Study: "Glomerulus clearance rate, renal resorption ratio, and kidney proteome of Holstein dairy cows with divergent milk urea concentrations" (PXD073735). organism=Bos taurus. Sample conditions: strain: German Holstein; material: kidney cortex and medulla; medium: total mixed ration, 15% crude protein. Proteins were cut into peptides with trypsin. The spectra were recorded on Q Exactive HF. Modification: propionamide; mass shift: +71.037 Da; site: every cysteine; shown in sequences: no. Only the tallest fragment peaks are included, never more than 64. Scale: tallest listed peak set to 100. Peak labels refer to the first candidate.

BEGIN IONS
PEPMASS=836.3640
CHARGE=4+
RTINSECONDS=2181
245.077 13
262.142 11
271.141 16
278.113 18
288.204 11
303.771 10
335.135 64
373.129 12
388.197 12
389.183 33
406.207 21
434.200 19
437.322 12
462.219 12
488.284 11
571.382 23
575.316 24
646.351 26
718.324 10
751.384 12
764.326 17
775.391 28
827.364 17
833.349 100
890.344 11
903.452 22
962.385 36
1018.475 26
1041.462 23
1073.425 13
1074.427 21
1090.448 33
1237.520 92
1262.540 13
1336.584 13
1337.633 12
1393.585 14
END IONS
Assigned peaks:
ion	m/z
y2+ +LR	288.20
y4+ +AE	488.28
y5+ +S	575.32
y6+ +A	646.35
y7+ +E	775.39
y7++	388.20
y9+ +GA	903.45
b10+	1041.46
b14-NH3++	718.32
b20-NH3++	1090.45
Candidate: TAM(ox)STPHVAEPAENEQDEQDENGAEASAELR (prob. 0.60)
Measured neutral mass: 3341.427 Da